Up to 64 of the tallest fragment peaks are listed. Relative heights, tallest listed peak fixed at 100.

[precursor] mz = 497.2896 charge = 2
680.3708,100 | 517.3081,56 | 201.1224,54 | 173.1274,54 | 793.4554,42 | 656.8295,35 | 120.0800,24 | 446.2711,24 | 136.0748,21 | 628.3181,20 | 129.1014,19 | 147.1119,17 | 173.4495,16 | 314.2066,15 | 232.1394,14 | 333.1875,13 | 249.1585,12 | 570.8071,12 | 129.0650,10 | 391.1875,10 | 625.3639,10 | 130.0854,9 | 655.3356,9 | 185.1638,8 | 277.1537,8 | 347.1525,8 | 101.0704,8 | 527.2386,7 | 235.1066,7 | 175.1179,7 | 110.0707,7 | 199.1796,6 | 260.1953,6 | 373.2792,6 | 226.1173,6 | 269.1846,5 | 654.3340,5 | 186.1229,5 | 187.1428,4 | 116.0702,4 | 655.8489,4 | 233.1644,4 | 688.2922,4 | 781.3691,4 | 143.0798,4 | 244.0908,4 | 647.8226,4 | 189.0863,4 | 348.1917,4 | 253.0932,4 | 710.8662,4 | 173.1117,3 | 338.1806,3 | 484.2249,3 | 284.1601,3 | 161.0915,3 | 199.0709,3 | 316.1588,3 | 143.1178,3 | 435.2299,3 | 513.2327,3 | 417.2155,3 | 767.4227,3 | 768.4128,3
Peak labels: 175.1179 y1 +R; 232.1394 y2 +G; 333.1875 y3 +T; 446.2711 y4 +I; 517.3081 y5 +A; 680.3708 y6 +Y; 793.4554 y7 +I; 201.1224 b2 +SL; 314.2066 b3 +I; 316.1588 y3-NH3; 173.1274 a2; 235.1066 int. YA; 249.1585 int. IY-CO; 277.1537 int. IY; 348.1917 int. IYA; 136.0748 imm Y
Top hit: SLIYAITGR (99%)
Monoisotopic mass: 992.5655 Da | Error: -0.8 ppm | Bonds covered: 7 of 8 | Species: [Clostridium] asparagiforme

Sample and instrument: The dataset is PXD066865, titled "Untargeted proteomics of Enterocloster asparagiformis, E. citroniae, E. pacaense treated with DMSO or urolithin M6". Sample conditions: material: cell lysate; treatment: vehicle (DMSO); time: 4 h. Digestion was done with trypsin. Spectra from Orbitrap Fusion.